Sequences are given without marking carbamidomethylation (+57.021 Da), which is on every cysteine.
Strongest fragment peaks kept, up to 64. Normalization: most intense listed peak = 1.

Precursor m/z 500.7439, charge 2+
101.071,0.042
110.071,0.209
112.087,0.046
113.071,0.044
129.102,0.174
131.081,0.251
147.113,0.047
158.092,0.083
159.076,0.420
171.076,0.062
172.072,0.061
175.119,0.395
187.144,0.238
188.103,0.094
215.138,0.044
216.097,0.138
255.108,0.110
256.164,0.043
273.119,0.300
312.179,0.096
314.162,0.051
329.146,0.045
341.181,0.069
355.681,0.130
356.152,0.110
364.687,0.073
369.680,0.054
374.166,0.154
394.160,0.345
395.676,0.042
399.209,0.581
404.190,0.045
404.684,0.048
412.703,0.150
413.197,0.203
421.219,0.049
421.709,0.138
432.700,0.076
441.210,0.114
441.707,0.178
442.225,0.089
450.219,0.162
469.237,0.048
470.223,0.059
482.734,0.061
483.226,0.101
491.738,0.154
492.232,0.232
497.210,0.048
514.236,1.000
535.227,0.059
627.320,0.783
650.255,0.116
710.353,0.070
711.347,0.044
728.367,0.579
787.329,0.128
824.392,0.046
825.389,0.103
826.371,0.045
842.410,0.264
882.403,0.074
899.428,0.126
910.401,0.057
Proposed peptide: TGNTLDSHR - 0.99
Modified residues: none; Elemental formula: C39H65N15O16; Monoisotopic mass: 999.4734 Da; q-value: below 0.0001
Fragment assignments: y1 175.119, y2 312.179, y3 399.209, y4 514.236, y5 627.320, y5++ 314.162, y6 728.367, y6++ 364.687, y7 842.410, y7++ 421.709, y8 899.428, y8++ 450.219, b2 159.076, b3 273.119, b4 374.166, b8 826.371, y1-NH3 158.092, y4-NH3 497.210, y6-H2O 710.353, y6-NH3 711.347, y6-H2O++ 355.681, y7-H2O 824.392, y7-NH3 825.389, y7-H2O++ 412.703, y7-NH3++ 413.197, y8-NH3 882.403, y8-H2O++ 441.210, y8-NH3++ 441.707, b3-H2O 255.108, b4-H2O 356.152, b5-H2O 469.237, b5-NH3 470.223, b8-H2O++ 404.684, a2 131.081, prec-H2O++ 491.738, prec-NH3++ 492.232, int. GN 172.072, int. TL-CO 187.144, int. NT-CO 188.103, int. TL 215.138, int. NT 216.097, Imm-H 110.071, Imm-R-NH3 112.087

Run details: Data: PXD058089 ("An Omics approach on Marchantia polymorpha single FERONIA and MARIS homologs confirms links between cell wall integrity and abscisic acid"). Species sampled: Marchantia polymorpha. Conditions of this sample: run type: fraction series; material: thallus with rhizoids; pooled conditions: Tak-1, Tak-2, Mpfer-1, Mpmri-1; extract: strong cation exchange fractionation; fraction: SCX fraction 8. Digestion protease: trypsin. Measured on Q Exactive Plus (HCD).